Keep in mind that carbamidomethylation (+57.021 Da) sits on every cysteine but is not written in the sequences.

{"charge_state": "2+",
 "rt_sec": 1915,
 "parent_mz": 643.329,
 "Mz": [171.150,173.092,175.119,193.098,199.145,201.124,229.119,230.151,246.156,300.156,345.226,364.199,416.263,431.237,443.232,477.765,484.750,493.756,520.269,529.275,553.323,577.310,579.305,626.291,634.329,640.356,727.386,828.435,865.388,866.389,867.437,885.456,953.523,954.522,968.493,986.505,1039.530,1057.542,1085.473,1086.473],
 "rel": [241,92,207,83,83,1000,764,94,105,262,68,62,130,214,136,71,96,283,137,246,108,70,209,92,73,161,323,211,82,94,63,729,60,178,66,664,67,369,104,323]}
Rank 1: DLATGTSSHAVAR
Estimated confidence: firm, 99%
Mods: none; Formula: C52H88N18O20; Intensity explained: 76%; Source protein: NADH-ubiquinone oxidoreductase 75 kDa subunit, mitochondrial (A0A8R2AP21); Location: 463-475; Measured neutral mass: 1284.643 Da; Order not fixed by the main ion series: D1-L2
Peak identities:
173.092	int AT
175.119	y1
201.124	a2
229.119	b2
246.156	y2
300.156	b3
345.226	y3
364.199	y7^2
416.263	y4
443.232	y9^2
484.750	y10-H2O^2
493.756	y10^2
520.269	y11-H2O^2
529.275	y11^2
553.323	y5
634.329	precursor-H2O^2
640.356	y6
727.386	y7
828.435	y8
885.456	y9
968.493	y10-H2O
986.505	y10
1039.530	y11-H2O
1057.542	y11

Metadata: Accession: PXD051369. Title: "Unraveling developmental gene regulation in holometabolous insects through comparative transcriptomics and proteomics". The sample originates from Bombyx mori. Conditions of this sample: material: whole animal; time: pupa, day 3 post-pupation; stage: pupa. Proteolytic enzyme: trypsin. Instrument: Orbitrap Exploris 480 (fragmentation by HCD).